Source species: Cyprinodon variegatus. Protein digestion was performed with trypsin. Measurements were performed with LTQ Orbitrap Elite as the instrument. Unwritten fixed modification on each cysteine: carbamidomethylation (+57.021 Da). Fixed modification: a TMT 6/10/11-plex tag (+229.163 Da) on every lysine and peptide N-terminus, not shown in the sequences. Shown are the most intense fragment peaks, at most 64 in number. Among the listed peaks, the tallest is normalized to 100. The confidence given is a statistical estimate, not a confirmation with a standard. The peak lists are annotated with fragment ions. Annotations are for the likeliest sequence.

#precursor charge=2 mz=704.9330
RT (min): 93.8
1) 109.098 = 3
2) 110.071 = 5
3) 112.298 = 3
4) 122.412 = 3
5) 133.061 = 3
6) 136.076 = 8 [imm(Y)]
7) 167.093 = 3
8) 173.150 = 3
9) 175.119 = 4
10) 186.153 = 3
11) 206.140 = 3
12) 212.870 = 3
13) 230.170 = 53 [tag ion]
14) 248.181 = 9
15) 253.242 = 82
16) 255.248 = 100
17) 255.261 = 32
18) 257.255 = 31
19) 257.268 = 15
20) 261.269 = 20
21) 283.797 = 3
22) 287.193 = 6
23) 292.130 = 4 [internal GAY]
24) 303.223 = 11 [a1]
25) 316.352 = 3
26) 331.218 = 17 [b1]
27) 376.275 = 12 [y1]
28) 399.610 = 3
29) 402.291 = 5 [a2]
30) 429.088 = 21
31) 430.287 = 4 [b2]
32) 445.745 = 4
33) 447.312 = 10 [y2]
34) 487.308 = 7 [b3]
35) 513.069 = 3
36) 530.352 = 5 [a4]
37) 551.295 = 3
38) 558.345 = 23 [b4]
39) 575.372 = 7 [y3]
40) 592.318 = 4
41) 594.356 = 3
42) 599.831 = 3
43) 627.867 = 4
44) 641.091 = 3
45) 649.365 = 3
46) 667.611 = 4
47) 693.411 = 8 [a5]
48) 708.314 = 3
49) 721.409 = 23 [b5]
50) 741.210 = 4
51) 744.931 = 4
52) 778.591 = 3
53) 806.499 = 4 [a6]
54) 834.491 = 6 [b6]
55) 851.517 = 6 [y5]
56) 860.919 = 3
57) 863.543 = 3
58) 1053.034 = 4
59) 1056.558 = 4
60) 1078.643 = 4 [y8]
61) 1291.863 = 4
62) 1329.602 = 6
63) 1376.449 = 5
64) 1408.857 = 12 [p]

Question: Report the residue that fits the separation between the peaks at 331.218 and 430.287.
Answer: Taking the difference yields 99.069, in agreement with valine (V), residue mass 99.068.

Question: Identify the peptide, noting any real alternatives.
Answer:
1. TVGAYIQAK: 99%

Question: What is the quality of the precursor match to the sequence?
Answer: The deviation from the calculated m/z of 704.9318 is +1.6 ppm.

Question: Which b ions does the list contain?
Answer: b1, b2, b3, b4, b5 and b6.

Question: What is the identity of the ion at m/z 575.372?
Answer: Assignment for m/z 575.372: y3, i.e. the last 3 residues (QAK), charge 1+.

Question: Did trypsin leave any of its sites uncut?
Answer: No, none.